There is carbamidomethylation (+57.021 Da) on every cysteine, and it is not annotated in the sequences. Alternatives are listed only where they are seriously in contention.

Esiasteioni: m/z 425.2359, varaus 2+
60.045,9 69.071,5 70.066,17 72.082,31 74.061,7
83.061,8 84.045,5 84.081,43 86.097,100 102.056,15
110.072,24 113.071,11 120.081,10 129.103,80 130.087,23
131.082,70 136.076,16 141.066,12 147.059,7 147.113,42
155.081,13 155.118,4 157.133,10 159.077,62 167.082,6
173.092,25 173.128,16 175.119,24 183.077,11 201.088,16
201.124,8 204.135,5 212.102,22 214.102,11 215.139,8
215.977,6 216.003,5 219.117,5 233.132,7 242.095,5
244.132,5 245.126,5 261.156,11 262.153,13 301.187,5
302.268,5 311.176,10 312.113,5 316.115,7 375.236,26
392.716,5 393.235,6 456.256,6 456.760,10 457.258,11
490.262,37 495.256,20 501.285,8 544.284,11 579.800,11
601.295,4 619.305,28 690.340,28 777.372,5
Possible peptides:
  KWM(ox)AAVK (about even)
Precursor neutral mass: 848.457 Da
Peak labels: y1 = 147.113; y1-H2O = 129.103; y1-NH3 = 130.087; precursor-CH4SO++ = 393.235; imm V = 72.082; imm K-NH3 = 84.081

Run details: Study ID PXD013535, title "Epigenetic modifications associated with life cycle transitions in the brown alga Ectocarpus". Derived from Ectocarpus siliculosus. Enzyme used for proteolysis: trypsin. MS instrument: Q Exactive HF-X | fragmentation: HCD.